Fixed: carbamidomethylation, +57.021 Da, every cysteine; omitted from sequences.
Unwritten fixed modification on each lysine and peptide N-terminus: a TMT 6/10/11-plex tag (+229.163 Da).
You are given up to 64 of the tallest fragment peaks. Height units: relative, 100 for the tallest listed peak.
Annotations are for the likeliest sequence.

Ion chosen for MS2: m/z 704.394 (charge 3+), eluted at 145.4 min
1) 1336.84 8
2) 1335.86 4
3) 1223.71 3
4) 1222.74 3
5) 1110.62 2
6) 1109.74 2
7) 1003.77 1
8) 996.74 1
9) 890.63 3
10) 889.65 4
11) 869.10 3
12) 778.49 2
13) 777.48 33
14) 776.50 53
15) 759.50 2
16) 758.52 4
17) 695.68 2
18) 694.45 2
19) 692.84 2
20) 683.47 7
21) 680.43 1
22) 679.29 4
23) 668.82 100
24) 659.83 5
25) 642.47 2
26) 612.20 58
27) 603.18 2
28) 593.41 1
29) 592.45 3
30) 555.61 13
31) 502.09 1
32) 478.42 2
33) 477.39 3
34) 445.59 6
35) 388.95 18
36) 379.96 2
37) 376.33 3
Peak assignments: 376.33: y1; 477.39: y2; 592.45: y3; 776.50: y5; 388.95: y5^2+; 889.65: y6; 445.59: y6^2+; 694.45: b4; 1109.74: b9; 555.61: b9^2+; 1222.74: b10; 612.20: b10^2+; 1335.86: b11; 668.82: b11^2+; 758.52: y5-H2O; 777.48: y5 isotope; 890.63: y6 isotope
Top candidate: TFN[+0.9840]TSTGGLLLPSDTK - fairly high
PTMs: deamidation on N3 | Formula: C88[13C]8H157N19[15N]2O31 | Monoisotopic mass: 2110.1563 Da | Organism: Homo sapiens

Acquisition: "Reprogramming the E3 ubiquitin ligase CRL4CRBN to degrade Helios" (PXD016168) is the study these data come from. Source species: Homo sapiens. Recorded for this sample: run type: fraction series; strain: Jurkat; material: cells; health: T-cell acute lymphoblastic leukemia cell line; time: 4 hours; tmt channels: vehicle (DMSO) x3, ALV1 1 µM, ALV2 1 µM; fraction: 16. Cleaved with trypsin. Spectra were recorded on Orbitrap Fusion Lumos using CID fragmentation. Low-resolution MS/MS; allow 0.5 m/z on fragment masses.